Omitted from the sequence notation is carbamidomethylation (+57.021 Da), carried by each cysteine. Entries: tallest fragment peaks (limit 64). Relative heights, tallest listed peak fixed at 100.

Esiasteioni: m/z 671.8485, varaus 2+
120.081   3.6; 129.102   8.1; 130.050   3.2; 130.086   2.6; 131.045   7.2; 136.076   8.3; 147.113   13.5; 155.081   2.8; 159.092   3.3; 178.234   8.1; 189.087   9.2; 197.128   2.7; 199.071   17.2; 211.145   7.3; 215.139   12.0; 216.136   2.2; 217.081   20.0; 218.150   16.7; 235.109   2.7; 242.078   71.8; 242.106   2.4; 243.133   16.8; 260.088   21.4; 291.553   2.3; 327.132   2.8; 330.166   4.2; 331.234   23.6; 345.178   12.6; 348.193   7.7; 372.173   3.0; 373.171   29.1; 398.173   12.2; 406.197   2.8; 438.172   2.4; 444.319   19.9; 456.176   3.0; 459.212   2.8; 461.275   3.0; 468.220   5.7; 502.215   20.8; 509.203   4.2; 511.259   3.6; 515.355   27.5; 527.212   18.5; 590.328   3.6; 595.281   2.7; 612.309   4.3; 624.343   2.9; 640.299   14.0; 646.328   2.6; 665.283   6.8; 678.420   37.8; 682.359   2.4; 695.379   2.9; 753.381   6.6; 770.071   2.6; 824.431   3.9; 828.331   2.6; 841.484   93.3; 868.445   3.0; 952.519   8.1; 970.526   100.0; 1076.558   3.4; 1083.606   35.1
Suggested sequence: (+43.01)-SEIEYYALLAK
Chance of being right: 0.90
Modifications: carbamylation on the N-terminus; Chemical formula: C62H95N13O20; Theoretical neutral mass: 1341.6816 Da; Matched intensity: 80%; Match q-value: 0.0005; Precursor neutral mass: 1341.682 Da; Residues whose order the peaks leave open: none
Fragment ions: 970.526 y8 | 841.484 y7 | 242.078 b2-H2O | 678.420 y6 | 1083.606 y9 | 373.171 b3 | 515.355 y5 | 331.234 y3 | 260.088 b2 | 502.215 b4 | 444.319 y4 | 527.212 int EYYA | 243.133 int EI | 218.150 y2 | 147.113 y1 | 345.178 a3 | 398.173 int YYA | 215.139 int EI-CO | 136.076 imm(Y) | 952.519 y8-H2O | 129.102 y1-H2O | 348.193 int YAL | 131.045 b1 | 665.283 b5 | 511.259 int YYAL | 456.176 int EYY | 461.275 int YALL | 406.197 int IEY | 327.132 int YY | 235.109 int YA | 130.086 y1-NH3

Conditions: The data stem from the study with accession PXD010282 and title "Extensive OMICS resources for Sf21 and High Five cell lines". The study's record names Spodoptera frugiperda and Trichoplusia ni. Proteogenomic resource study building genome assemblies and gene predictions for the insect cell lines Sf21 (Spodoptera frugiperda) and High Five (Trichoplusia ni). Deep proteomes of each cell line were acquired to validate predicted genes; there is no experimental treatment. Conditions of this sample: strain: High Five; material: cells; extract: tryptic peptides, high pH reversed-phase prefractionated; method: MaxQuant Andromeda peak list, HCD FTMS. Digestion protease: trypsin. The peak lists were processed by MaxQuant, which moves fragments of known charge to their 1+ m/z.